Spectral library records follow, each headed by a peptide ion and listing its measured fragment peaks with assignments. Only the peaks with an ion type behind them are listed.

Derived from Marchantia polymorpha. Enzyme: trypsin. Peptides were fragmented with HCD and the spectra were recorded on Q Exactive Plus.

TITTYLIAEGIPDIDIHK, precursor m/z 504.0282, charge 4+
102.055	95	E immonium
130.086	60	y1-NH3+
136.075	166	Y immonium
147.113	76	y1+
173.092	155	AE-CO internal
185.092	71	PD-CO internal
185.128	65	IA internal
187.071	112	EG internal
187.144	506	a2+
201.086	263	AE internal
213.087	110	PD internal
215.138	170	b2+
258.108	441	AEG internal
266.161	83	y2-H2O+
284.171	235	y2+
348.154	83	TTY-H2O internal
366.166	62	TTY internal
371.191	122	IAEG internal
397.255	99	y3+
399.223	141	b4-H2O+
410.223	69	y7-H2O++
419.226	615	y7++
441.197	135	PDID internal
479.253	70	ITTY internal
512.283	77	y4+
562.286	182	b5-H2O+
580.300	69	b5+
625.365	150	y5+
675.370	124	b6-H2O+
691.339	121	PDIDIH internal
740.390	90	y6+
837.444	999	y7+
1007.545	69	y9+
How sure: 99%